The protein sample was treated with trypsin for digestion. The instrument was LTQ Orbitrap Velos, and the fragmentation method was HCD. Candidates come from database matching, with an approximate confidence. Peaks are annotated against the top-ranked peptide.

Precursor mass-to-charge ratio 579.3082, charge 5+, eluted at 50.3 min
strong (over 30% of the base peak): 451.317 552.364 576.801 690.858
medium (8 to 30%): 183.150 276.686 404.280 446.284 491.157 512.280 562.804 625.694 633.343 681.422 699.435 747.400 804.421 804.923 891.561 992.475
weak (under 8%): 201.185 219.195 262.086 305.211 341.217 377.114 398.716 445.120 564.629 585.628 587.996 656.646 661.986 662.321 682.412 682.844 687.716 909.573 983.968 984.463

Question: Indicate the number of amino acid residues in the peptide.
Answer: 19 residues long.

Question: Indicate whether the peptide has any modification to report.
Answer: Yes, it bears an iTRAQ 8-plex tag on the N-terminus, oxidation on M12 and an iTRAQ 8-plex tag on K19.

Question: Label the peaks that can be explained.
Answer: int NM(+15.99) 262.086, y2^2 276.686, tag ion 305.211, y3-18^2 341.217, int M(+15.99)ND 377.114, b4^2 398.716, y5-18^2 446.284, y1 451.317, int NM(+15.99)ND 491.157, b6^2 512.280, y2 552.364, b7^2 576.801, b8^2 633.343, y3-18 681.422, y3-17 682.412, b9^2 690.858, y3 699.435, b10^2 747.400, b11^2 804.421, b11^2 iso1 804.923, y5-18 891.561, y5 909.573, b14-17^2 983.968, b14-17^2 iso1 984.463, b14^2 992.475

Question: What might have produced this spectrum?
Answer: (+304.21)-GYRDINEIDINM(+15.99)NDPLFTK(+304.21)
Assignment confidence: near certain, 99%

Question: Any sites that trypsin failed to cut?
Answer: Missed cleavage count: 1; located after R3.

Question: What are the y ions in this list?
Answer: y1, y2, y3 and y5.